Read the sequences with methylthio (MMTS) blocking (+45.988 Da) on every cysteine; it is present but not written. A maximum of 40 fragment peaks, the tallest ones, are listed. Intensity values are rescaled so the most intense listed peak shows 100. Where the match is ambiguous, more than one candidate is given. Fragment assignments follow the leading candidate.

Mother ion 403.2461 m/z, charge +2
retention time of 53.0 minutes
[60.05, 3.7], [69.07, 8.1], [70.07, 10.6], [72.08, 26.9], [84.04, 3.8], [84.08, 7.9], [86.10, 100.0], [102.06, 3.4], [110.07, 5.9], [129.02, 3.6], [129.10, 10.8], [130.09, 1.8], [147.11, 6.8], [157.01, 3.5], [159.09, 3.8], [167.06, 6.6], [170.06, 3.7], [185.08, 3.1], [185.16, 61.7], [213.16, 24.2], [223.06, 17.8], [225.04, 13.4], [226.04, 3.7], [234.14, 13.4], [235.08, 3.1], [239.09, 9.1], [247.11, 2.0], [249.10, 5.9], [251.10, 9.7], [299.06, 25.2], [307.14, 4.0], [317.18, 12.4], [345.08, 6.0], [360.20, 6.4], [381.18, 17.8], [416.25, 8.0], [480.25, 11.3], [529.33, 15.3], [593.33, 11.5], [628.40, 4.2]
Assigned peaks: 147.11 y1 +K, 234.14 y2 +S, 381.18 y3 +M(ox), 480.25 y4 +V, 593.33 y5 +I, 213.16 b2 +IV, 129.10 y1-H2O, 130.09 y1-NH3, 317.18 y3-CH4SO, 416.25 y4-CH4SO, 529.33 y5-CH4SO, 628.40 y6-CH4SO, 185.16 a2, 235.08 int M(ox)S, 247.11 int VM(ox), 360.20 int IVM(ox), 60.05 imm. S, 72.08 imm. V, 84.08 imm. K-NH3, 86.10 imm. L/I
Peptide: IVIVM(ox)SK (98%)
Theoretical neutral mass: 804.4779 Da
Precursor mass error: -0.3 ppm
Share of listed intensity explained: 70%
Bonds covered: 5 of 6
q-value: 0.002
Observed mass: 804.478 Da
Stretches of unproven order: I1-V2

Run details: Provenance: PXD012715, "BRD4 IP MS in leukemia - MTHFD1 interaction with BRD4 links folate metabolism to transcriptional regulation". Species sampled: Homo sapiens. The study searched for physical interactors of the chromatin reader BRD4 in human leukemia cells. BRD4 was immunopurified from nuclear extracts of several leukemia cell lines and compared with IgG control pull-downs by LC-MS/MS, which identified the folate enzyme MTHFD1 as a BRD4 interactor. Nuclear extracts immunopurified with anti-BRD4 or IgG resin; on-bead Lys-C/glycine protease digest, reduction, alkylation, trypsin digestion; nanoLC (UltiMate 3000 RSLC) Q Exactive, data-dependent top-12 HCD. Conditions of this sample: material: nuclear extract of leukemia cells; treatment: anti-BRD4 pull-down; extract: BRD4 immunopurification, on-bead digest. Proteins were subjected to digestion with trypsin. The mass spectrometer used was Q Exactive, with HCD as the fragmentation method.